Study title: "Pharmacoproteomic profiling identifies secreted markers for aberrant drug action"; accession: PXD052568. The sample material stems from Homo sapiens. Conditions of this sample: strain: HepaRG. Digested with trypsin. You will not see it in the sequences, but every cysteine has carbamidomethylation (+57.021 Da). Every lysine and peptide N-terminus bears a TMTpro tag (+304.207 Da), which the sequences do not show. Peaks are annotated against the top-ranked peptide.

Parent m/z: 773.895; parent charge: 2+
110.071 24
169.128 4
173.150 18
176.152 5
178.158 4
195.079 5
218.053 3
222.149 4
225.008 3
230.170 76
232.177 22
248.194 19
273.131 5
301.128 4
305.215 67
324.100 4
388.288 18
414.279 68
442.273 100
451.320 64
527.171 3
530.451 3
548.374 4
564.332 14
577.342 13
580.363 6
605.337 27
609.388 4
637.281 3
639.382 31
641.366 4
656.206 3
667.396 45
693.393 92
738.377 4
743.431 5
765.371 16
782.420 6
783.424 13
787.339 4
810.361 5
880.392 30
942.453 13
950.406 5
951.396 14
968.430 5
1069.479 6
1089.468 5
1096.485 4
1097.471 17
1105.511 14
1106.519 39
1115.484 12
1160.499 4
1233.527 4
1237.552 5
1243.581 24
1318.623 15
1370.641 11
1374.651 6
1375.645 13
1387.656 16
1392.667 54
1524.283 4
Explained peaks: 451.320 (y1 +K); 580.363 (y2 +E); 667.396 (y3 +S); 782.420 (y4 +D); 942.453 (y5 +C); 1105.511 (y6 +Y); 442.273 (b1 +H); 605.337 (b2 +Y); 765.371 (b3 +C); 880.392 (b4 +D); 414.279 (a1); 577.342 (a2); 110.071 (imm(H)); 305.215 (whole tag)
Ranking:
- HYCDSEK	99%
Modifications: only the fixed ones; Bonds covered: 6 of 6; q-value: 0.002; Source protein: Testin (TES, Q9UGI8); Organism: Homo sapiens; Observed mass: 1545.775 Da; Residues the ladder does not order: none